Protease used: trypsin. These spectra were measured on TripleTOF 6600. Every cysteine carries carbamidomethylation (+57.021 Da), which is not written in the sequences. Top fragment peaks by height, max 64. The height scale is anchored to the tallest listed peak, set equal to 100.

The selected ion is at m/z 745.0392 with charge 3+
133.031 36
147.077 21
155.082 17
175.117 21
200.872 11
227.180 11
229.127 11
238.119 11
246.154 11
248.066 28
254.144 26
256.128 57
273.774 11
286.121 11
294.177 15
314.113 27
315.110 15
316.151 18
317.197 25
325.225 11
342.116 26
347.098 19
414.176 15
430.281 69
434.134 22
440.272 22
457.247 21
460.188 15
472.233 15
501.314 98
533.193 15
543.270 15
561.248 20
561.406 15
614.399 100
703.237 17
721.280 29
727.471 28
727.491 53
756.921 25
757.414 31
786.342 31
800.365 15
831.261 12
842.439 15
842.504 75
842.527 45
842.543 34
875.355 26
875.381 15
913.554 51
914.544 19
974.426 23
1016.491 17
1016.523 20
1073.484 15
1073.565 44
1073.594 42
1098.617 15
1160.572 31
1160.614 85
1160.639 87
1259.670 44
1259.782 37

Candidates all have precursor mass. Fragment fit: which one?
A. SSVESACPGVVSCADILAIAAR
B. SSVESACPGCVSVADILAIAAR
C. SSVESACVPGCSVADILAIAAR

Option A. The number of matched b and y ions is 18 for A, 14 for B and 15 for C.

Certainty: confident, 99%
Marked peaks:
m/z 147.077: a2
m/z 155.082: internal PG
m/z 175.117: y1
m/z 229.127: y2-NH3
m/z 246.154: y2
m/z 248.066: internal SC
m/z 256.128: b3-H2O
m/z 315.110: internal CPG
m/z 316.151: internal SVE
m/z 317.197: y3
m/z 347.098: internal CAD
m/z 414.176: internal CPGV
m/z 430.281: y4
m/z 434.134: internal SCAD
m/z 460.188: internal CADI
m/z 501.314: y5
m/z 561.248: b6
m/z 614.399: y6
m/z 721.280: b7
m/z 727.491: y7
m/z 756.921: y15++
m/z 757.414: y15++ isotope
m/z 842.504: y8
m/z 875.355: b9
m/z 913.554: y9
m/z 914.544: y9 isotope
m/z 974.426: b10
m/z 1073.484: b11
m/z 1073.565: y10
m/z 1160.614: y11
m/z 1259.670: y12